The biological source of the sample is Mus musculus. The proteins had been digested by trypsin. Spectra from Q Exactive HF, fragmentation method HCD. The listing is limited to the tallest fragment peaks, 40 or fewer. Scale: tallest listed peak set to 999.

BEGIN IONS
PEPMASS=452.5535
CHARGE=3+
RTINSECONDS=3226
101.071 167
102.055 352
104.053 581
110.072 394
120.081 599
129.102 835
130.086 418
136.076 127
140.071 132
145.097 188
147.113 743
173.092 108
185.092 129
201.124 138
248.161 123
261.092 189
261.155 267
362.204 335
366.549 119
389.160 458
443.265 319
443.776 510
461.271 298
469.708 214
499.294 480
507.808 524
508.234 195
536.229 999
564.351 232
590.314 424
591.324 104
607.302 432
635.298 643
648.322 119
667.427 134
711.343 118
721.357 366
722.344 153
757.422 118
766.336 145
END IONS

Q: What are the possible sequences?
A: RCEFVMEVTNK, near certain, 99%

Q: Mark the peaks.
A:
mz,ion
102.06,immonium E
104.05,immonium M
120.08,immonium F
129.10,y1-H2O
130.09,y1-NH3
147.11,y1
173.09,y3-NH3 2+
201.12,int(VT)
261.09,int(ME)
261.16,y2
362.20,y3
389.16,b3
443.27,y4-H2O
461.27,y4
508.23,a4
536.23,b4
590.31,y5
607.30,a5
635.30,b5
721.36,y6
766.34,b6